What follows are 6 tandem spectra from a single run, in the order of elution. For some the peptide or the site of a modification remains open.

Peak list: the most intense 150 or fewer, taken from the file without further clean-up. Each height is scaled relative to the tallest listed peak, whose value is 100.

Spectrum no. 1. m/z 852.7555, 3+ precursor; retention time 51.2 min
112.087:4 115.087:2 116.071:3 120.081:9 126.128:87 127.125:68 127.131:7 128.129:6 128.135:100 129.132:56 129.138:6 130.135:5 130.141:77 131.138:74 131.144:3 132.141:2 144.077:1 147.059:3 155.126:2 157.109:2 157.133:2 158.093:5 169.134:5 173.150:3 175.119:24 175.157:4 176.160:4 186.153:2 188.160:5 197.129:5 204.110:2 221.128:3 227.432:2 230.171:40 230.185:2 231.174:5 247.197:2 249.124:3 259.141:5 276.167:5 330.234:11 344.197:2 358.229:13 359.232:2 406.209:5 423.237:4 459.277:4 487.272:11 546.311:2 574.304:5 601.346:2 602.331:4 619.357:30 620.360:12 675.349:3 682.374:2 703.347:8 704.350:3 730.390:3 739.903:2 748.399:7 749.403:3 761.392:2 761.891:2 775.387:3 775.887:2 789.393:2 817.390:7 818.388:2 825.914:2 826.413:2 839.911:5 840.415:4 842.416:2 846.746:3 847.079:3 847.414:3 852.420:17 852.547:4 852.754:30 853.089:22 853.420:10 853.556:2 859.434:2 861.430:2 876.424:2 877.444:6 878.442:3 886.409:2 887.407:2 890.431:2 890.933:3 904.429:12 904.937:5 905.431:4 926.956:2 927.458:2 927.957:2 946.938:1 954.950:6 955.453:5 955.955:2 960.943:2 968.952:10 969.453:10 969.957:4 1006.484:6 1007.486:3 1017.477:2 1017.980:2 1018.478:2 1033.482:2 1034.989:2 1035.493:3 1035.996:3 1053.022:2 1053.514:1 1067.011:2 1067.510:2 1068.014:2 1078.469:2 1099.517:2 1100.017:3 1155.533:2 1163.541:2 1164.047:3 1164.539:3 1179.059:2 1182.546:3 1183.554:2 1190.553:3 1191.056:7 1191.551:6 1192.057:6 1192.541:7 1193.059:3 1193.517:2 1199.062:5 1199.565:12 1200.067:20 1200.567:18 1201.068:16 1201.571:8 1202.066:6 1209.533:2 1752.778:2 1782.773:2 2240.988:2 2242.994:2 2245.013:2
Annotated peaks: y1 +R 175.12, y2 +T 276.17, y3 +F 423.24, y5 +PV 619.36, y6 +E 748.40, y7 +E 877.44, y8 +E 1006.48, y9++ +K[+229.1629] 682.37, y11++ +C[+71.0371]N 826.41, y13++ +NS 926.96, y15++ +SE 1034.99, y16++ +E 1099.52, b1 +[+229.1629]-Q 358.23, b2 +E 487.27, b3 +S 574.30, b4 +E 703.35, b5 +N 817.39, b6 +S 904.43, b7 +C[+71.0371] 1078.47, b9++ +NK[+229.1629] 775.39, b10++ +E 839.91, b12++ +EE 968.95, b13++ +P 1017.48, b14++ +V 1067.01, y1-H2O 157.11, y1-NH3 158.09, y2-NH3 259.14, y3-NH3 406.21, y5-H2O 601.35, y5-NH3 602.33, y6-H2O 730.39, y7-H2O 859.43, y12-NH3++ 861.43, b6-H2O 886.41, a1 330.23, a2 459.28, a3 546.31, a4 675.35, a5 789.39, a6 876.42, p-NH3+++ 846.75, p+++ 852.42, internal-PV-CO 169.13, internal-PV 197.13, internal-FT-CO 221.13, internal-FT 249.12, internal-PVF 344.20, imm R-NH3 112.09, imm F 120.08, intact tag 230.17, reporter 126.13, reporter 127.13, reporter 127.13, reporter 128.13, reporter 128.14, reporter 129.13, reporter 129.14, reporter 130.14, reporter 130.14, reporter 131.14, reporter 131.14, reporter M+1 132.14, intact tag M+1 231.17, b1 M+1 359.23, y5 M+1 620.36, b4 M+1 704.35, y6 M+1 749.40, b9++ M+1 775.89, b5 M+1 818.39, b10++ M+1 840.42, p-NH3+++ M+1 847.08, p-NH3+++ M+2 847.41, p+++ M+1 852.75, p+++ M+2 853.09, p+++ M+3 853.42, y7 M+1 878.44, b6-H2O M+1 887.41, b6 M+1 905.43, y13++ M+1 927.46, y13++ M+2 927.96, b12++ M+1 969.45, b12++ M+2 969.96, y8 M+1 1007.49, b13++ M+1 1017.98, b13++ M+2 1018.48, y15++ M+1 1035.49, y15++ M+2 1036.00, b14++ M+1 1067.51, b14++ M+2 1068.01, y16++ M+1 1100.02
Candidates, best first: {"[+229.1629]-QESENSC[+71.0371]NK[+229.1629]EEEPVFTR picked at isotope +1": "90%"}

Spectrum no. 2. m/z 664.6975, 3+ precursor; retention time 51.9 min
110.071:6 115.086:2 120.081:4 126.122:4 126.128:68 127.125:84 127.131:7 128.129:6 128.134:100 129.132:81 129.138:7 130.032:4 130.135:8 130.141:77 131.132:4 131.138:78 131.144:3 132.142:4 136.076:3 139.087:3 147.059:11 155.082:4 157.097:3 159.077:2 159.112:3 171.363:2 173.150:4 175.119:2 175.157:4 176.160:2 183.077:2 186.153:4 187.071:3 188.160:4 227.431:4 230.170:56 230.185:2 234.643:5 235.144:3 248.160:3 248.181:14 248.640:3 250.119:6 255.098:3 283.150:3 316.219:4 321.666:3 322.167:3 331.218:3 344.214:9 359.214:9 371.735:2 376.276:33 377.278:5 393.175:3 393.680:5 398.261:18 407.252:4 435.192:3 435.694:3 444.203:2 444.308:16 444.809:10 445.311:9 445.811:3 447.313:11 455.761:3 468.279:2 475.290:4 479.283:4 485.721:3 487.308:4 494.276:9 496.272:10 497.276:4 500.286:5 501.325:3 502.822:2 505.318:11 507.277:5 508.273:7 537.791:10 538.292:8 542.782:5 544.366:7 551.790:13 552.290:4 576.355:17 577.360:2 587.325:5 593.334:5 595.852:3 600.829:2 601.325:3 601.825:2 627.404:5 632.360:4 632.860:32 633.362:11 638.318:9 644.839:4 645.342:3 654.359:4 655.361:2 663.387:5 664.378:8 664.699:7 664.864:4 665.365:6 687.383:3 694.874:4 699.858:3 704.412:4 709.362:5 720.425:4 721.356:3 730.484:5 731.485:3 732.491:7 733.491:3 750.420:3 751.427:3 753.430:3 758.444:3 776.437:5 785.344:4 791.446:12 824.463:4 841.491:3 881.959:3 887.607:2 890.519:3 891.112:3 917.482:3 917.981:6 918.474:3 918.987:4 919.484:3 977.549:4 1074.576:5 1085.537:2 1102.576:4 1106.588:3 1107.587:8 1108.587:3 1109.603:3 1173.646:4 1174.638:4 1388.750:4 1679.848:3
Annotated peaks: y1 +K[+229.1629] 376.28, y2 +Q[+0.9840] 505.32, y3 +A 576.36, y4 +Q 704.41, y5 +S 791.45, y6 +V 890.52, y7 +S 977.55, b6 841.49, b7++ +C[+71.0371] 508.27, b8 +S 1102.58, b8++ 551.79, b9++ +V 601.33, b10++ +S 644.84, y2-H2O 487.31, y4-NH3 687.38, b2-NH3 500.29, b4-NH3 654.36, b5-NH3 753.43, b6-NH3 824.46, b8-NH3 1085.54, b8-H2O++ 542.78, b11-H2O++ 699.86, a8 1074.58, p+++ 664.70, intact tag 230.17, reporter 126.12, reporter 126.13, reporter 127.13, reporter 127.13, reporter 128.13, reporter 128.13, reporter 129.13, reporter 129.14, reporter 130.14, reporter 130.14, reporter 131.13, reporter 131.14, reporter 131.14, reporter M+1 132.14, y1 M+1 377.28, b8++ M+1 552.29, y3 M+1 577.36, b9++ M+1 601.83, b10++ M+1 645.34, b4-NH3 M+1 655.36
Candidates, best first: {"[+229.1629]-MRPGVAC[+71.0371]SVSQAQ[+0.9840]K[+229.1629]": "90%"}

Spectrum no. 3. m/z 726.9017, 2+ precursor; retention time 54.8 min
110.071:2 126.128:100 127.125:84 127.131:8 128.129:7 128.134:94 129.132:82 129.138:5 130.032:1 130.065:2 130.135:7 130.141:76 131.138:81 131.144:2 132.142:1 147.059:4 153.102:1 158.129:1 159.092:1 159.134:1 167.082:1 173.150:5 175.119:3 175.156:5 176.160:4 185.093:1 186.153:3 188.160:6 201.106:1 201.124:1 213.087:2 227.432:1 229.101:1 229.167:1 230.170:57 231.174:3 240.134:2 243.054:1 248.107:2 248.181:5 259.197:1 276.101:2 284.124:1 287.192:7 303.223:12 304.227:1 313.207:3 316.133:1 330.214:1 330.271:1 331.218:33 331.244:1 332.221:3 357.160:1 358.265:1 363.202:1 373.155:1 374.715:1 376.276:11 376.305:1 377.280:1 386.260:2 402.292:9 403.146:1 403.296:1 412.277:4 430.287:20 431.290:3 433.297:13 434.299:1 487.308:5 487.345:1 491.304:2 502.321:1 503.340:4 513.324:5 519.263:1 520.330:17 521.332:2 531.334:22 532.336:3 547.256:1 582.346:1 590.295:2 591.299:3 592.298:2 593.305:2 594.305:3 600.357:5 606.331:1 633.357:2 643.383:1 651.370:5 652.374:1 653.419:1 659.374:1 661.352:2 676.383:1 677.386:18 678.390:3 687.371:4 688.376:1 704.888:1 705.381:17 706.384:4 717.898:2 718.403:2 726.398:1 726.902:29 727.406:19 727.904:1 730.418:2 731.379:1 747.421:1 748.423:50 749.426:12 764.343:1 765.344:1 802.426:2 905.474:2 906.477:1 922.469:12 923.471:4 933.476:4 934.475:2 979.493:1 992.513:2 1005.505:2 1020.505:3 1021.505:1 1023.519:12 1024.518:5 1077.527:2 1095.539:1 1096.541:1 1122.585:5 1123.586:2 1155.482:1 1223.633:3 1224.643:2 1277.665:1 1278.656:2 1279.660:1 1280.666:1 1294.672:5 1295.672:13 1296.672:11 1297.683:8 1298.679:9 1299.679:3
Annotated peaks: y1 +K[+229.1629] 376.28, y2 +G 433.30, y3 +S 520.33, y4 +M 651.37, y5 +P 748.42, y5++ 374.72, y6 +C[+71.0371] 922.47, y7 +T 1023.52, y8 +V 1122.59, b1 +[+229.1629]-T 331.22, b2 +V 430.29, b3 +T 531.33, b4 +C[+71.0371] 705.38, b5 +P 802.43, b6 +M 933.48, b7 +S 1020.51, b8 +G 1077.53, y1-H2O 358.27, y3-H2O 502.32, y4-H2O 633.36, y5-H2O 730.42, y7-H2O 1005.51, b2-H2O 412.28, b3-H2O 513.32, b4-H2O 687.37, a1 303.22, a2 402.29, a3 503.34, a4 677.39, a6 905.47, a7 992.51, p-H2O++ 717.90, p++ 726.90, internal-PM-CO 201.11, internal-VT 201.12, internal-PM 229.10, internal-TC[+71.0371]-CO 248.11, internal-TC[+71.0371] 276.10, internal-PMS 316.13, internal-TC[+71.0371]P 373.16, internal-C[+71.0371]PM 403.15, intact tag 230.17, reporter 126.13, reporter 127.13, reporter 127.13, reporter 128.13, reporter 128.13, reporter 129.13, reporter 129.14, reporter 130.14, reporter 130.14, reporter 131.14, reporter 131.14, reporter M+1 132.14, intact tag M+1 231.17, a1 M+1 304.23, b1 M+1 332.22, y1 M+1 377.28, a2 M+1 403.30, b2 M+1 431.29, y2 M+1 434.30, y3 M+1 521.33, b3 M+1 532.34, y4 M+1 652.37, a4 M+1 678.39, b4-H2O M+1 688.38, b4 M+1 706.38, p-H2O++ M+1 718.40, p++ M+1 727.41, p++ M+2 727.90, y5 M+1 749.43, a6 M+1 906.48, y6 M+1 923.47, b6 M+1 934.48, b7 M+1 1021.51, y7 M+1 1024.52, y8 M+1 1123.59
Candidates, best first: {"[+229.1629]-TVTC[+71.0371]PMSGK[+229.1629]": "90%"}

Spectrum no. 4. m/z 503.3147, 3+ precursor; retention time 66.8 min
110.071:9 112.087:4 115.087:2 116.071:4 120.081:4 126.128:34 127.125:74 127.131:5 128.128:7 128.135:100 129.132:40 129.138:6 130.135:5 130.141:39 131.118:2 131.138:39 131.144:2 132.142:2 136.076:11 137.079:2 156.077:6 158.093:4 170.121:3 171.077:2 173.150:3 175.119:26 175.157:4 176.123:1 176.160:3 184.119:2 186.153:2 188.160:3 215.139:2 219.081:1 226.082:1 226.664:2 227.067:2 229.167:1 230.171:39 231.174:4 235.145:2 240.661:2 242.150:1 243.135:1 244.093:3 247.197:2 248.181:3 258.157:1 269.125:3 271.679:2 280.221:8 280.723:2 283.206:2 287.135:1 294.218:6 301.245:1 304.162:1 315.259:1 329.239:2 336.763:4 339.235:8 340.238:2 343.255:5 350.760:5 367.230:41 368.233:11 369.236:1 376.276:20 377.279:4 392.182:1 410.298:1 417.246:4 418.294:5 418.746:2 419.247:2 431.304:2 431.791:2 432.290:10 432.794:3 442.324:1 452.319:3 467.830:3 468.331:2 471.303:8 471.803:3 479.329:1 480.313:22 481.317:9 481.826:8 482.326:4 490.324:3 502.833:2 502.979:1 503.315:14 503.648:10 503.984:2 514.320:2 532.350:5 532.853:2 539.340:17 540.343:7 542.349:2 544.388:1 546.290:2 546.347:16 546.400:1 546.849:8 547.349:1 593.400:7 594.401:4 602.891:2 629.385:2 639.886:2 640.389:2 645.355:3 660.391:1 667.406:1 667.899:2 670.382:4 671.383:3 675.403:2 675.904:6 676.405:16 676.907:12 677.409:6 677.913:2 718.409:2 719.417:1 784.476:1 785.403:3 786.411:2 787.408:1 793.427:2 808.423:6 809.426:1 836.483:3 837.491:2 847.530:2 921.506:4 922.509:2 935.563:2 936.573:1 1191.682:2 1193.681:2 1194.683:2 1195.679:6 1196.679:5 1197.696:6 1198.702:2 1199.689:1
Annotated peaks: y1 +R 175.12, y2 +E 304.16, y3 +I 417.25, y4 +E 546.29, y5 +V 645.36, y6 +Y 808.42, y7 +I 921.51, b1++ +(+229.16)-K(+229.16) 294.22, b2++ +I 350.76, b3++ +Y 432.29, b4++ +V 481.83, b5++ +E 546.35, b6++ +I 602.89, b7++ +E 667.41, y1-NH3 158.09, y2-NH3 287.14, p+++ 503.32, internal-YVE 392.18, imm R-NH3 112.09, imm Y 136.08, intact tag 230.17, reporter 126.13, reporter 127.13, reporter 127.13, reporter 128.13, reporter 128.14, reporter 129.13, reporter 129.14, reporter 130.14, reporter 130.14, reporter 131.14, reporter 131.14, reporter M+1 132.14, imm Y M+1 137.08, y1 M+1 176.12, intact tag M+1 231.17, b3++ M+1 432.79, b4++ M+1 482.33, p+++ M+1 503.65, p+++ M+2 503.98, b5++ M+1 546.85, b5++ M+2 547.35, y6 M+1 809.43, y7 M+1 922.51
Candidates, best first: {"(+229.16)-K(+229.16)IYVEIER": "99%"}
Modifications: a TMT 6/10/11-plex tag on the N-terminus and a TMT 6/10/11-plex tag on K1
Explained intensity: 57%
Specificity: one end was not made by the enzyme

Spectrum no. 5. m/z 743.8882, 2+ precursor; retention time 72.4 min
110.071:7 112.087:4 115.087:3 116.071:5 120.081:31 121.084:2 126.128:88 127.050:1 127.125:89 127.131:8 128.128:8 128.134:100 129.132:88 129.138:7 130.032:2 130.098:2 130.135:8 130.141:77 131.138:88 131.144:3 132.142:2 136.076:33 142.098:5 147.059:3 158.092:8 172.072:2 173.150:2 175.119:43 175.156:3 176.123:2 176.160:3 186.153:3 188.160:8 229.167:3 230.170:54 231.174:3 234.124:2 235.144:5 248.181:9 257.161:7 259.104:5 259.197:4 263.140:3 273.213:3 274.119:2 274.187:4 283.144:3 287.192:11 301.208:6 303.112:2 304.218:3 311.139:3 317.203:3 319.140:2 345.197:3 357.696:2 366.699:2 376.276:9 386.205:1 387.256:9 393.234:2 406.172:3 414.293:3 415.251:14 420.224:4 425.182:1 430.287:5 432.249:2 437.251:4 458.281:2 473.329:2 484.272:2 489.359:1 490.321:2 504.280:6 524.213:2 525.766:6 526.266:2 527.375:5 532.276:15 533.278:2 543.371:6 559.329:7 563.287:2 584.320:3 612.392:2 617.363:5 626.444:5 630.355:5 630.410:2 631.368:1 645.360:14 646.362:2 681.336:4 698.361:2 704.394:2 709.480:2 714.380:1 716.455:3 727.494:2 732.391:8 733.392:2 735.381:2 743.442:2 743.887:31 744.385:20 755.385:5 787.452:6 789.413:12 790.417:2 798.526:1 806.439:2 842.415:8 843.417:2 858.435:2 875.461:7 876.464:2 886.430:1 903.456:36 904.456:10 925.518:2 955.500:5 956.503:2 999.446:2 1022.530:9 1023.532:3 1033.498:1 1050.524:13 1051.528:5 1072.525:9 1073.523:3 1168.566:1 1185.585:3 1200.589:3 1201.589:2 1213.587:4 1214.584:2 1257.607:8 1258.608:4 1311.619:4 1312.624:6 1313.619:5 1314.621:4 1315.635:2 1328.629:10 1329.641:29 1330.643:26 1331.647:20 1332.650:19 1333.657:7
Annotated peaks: y1 +R 175.12, y2 +V 274.19, y3 +Y 437.25, y4 +F 584.32, y5 +N 698.36, y6 +G 755.39, y7 +S 842.42, y8 +L 955.50, b2 +[+229.1629]-QC[+71.0371] 532.28, b3 +L 645.36, b4 +S 732.39, b5 +G 789.41, b6 +N 903.46, b7 +F 1050.52, b8 +Y 1213.59, y1-NH3 158.09, y2-NH3 257.16, y3-NH3 420.22, y5-NH3 681.34, b4-H2O 714.38, b6-NH3 886.43, b7-NH3 1033.50, a2 504.28, a3 617.36, a4 704.39, a6 875.46, a7 1022.53, p-NH3++ 735.38, p++ 743.89, internal-GN 172.07, internal-YV-CO 235.14, internal-SGN 259.10, internal-YV 263.14, internal-FY-CO 283.14, internal-FY 311.14, internal-GNF 319.14, internal-SGNF 406.17, internal-NFY 425.18, imm R-NH3 112.09, imm F 120.08, imm Y 136.08, intact tag 230.17, reporter 126.13, reporter 127.13, reporter 127.13, reporter 128.13, reporter 128.13, reporter 129.13, reporter 129.14, reporter 130.14, reporter 130.14, reporter 131.14, reporter 131.14, imm F M+1 121.08, reporter M+1 132.14, y1 M+1 176.12, intact tag M+1 231.17, b2 M+1 533.28, b3 M+1 646.36, b4 M+1 733.39, p++ M+1 744.39, b5 M+1 790.42, y7 M+1 843.42, a6 M+1 876.46, b6 M+1 904.46, y8 M+1 956.50, a7 M+1 1023.53, b7 M+1 1051.53, b8 M+1 1214.58
Candidates, best first: {"[+229.1629]-QC[+71.0371]LSGNFYVR": "90%"}

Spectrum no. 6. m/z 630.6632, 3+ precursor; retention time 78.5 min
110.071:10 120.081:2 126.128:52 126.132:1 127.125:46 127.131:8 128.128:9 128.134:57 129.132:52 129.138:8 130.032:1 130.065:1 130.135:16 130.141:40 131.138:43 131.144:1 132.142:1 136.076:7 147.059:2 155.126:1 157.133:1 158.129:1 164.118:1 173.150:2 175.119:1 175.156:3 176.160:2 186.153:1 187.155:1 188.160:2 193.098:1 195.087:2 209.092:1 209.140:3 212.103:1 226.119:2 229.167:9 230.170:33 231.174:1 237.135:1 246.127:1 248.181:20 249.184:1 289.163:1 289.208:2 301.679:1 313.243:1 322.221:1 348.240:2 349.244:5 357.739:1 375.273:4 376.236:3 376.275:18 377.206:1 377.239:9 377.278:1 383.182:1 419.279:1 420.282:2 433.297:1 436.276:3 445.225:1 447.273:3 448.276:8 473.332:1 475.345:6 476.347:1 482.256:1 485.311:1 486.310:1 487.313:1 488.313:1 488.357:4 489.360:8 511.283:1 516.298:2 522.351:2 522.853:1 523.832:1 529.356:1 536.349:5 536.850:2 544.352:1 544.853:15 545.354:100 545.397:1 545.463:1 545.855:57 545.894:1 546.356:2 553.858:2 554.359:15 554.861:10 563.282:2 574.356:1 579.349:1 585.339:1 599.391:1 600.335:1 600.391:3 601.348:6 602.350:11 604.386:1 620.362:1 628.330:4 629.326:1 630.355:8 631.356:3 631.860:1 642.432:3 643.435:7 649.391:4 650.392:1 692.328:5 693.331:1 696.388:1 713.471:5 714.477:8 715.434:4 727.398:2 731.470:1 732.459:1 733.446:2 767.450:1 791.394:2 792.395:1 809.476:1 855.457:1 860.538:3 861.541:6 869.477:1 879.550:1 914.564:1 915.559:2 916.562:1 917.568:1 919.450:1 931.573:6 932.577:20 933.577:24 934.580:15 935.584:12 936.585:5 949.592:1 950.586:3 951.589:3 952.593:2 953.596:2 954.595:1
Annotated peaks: y1 +K[+229.1629] 376.28, y2 +V 475.35, y3 +C[+71.0371] 649.39, y5 +GY 869.48, b1 +[+229.1629]-M[+15.9949] 377.21, b2 +W 563.28, b3 +E 692.33, b4 +V 791.39, b5 +Q 919.45, b3-CH4SO 628.33, b4-CH4SO 727.40, b5-CH4SO 855.46, imm Y 136.08, intact tag 230.17, reporter 126.13, reporter 126.13, reporter 127.13, reporter 127.13, reporter 128.13, reporter 128.13, reporter 129.13, reporter 129.14, reporter 130.14, reporter 130.14, reporter 131.14, reporter 131.14, reporter M+1 132.14, intact tag M+1 231.17, y1 M+1 377.28, y2 M+1 476.35, y3 M+1 650.39, b3 M+1 693.33, b4 M+1 792.40
Candidates, best first: {"[+229.1629]-M[+15.9949]WEVQTGYC[+71.0371]VK[+229.1629] picked at isotope +1": "80%", "other": "20%"}

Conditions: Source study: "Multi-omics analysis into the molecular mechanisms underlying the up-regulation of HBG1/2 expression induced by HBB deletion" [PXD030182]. Organism: Homo sapiens. The study asks how homozygous knockout of HBB in the human erythroid progenitor cell line HUDEP2 leads to up-regulation of HBG1/2 (fetal globin). Wild-type and HBB-knockout cells (three biological replicates each) were compared by ATAC-seq, RNA-seq, TMT-labelled proteomics and TiO2-enriched phosphoproteomics. The sample: strain: HUDEP2; material: cells; mixed conditions: wild type and HBB knockout. Digestion protease: trypsin. Acquisition: HCD on LTQ Orbitrap.